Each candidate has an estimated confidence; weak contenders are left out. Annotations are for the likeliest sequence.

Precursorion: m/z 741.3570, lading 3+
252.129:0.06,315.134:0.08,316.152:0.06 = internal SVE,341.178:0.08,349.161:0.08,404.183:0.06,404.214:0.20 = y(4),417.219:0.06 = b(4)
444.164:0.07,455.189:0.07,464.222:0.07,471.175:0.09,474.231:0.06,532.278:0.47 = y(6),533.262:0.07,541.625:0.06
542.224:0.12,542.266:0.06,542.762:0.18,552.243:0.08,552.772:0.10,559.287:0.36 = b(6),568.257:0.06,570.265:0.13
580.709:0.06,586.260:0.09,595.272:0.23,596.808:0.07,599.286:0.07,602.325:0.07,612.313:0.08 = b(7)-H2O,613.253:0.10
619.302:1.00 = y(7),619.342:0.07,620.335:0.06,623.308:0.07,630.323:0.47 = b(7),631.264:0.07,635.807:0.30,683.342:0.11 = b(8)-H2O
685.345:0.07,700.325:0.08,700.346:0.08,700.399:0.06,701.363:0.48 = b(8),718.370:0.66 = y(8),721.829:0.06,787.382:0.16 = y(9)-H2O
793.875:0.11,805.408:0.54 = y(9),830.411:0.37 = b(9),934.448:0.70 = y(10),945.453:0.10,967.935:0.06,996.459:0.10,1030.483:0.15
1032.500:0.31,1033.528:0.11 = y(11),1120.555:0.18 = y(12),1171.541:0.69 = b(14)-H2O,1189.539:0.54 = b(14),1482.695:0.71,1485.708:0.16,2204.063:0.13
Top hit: PTAFAAAAEGGSASVESVSGADAAK
Estimated confidence: 0.99
Close rivals: nothing close
Mods: none | Molecular formula: C93H148N26O37 | Calculated mass: 2221.0499 Da | Precursor mass error: -0.3 ppm | Cleavages seen: 13 of 24 | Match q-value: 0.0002 | Protein's organism: Caulobacter vibrioides

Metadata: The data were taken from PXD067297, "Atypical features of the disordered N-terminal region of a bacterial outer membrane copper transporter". Sample origin: Caulobacter vibrioides NA1000. Proteins were digested with trypsin. The instrument in this experiment was timsTOF Pro.